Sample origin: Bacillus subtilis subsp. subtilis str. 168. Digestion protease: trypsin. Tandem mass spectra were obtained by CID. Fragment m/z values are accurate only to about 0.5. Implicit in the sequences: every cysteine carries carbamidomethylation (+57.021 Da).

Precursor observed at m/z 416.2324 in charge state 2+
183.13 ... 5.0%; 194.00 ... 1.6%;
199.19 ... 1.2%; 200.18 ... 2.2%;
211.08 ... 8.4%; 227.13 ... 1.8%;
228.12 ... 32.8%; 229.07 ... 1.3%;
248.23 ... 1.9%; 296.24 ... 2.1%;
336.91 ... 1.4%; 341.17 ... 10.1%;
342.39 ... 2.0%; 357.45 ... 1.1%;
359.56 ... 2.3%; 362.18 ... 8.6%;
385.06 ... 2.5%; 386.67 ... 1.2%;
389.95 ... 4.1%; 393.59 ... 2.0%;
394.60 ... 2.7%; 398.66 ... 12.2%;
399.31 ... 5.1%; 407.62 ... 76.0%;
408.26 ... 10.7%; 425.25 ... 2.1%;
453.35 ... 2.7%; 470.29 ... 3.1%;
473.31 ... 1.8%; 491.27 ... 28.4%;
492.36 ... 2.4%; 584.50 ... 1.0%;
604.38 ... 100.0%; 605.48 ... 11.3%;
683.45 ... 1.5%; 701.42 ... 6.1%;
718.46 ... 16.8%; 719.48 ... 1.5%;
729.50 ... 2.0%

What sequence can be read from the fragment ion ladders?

The neutral mass is 830.450 Da for the 2+ precursor at m/z 416.2324.

y-ion series, C-terminus onward, starting at 19.018 (water plus a proton):
y2 248.23: +229.21 = possibly D + N, or K/Q + T
y3 362.18: +113.95 = N
y4 491.27: +129.09 = E
y5 604.38: +113.11 = L/I
y6 718.46: +114.08 = N
Remainder from the last y ion to MH+: 113.00 = L/I

Start at 1.007 (a proton) and follow the b series from the N-terminus:
b2 228.12: +227.11 = possibly A + R, or K/Q + V, or L/I + N
b3 341.17: +113.05 = L/I
b4 470.29: +129.12 = E
What remains between the final b ion and the whole peptide (MH+, less water)? 343.16 = a stretch of undetermined residues

Together the steps give LNLEN(229.21 Da), with each open stretch written as its mass. Leu and Ile weigh the same, so both are written L.

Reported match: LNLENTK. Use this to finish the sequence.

- TK: calculated 229.143, observed 229.21
Peptide mass: 830.450 Da (calculated).

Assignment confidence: near certain, 99%
Matched peaks: a2 200.18; b2-NH3 211.08; b2 228.12; y2 248.23; b3 341.17; y3 362.18; precursor-H2O^2+ 407.62; b4-NH3 453.35; b4 470.29; y4 491.27; y4 isotope 492.36; y5 604.38; y5 isotope 605.48; y6-NH3 701.42; y6 718.46; y6 isotope 719.48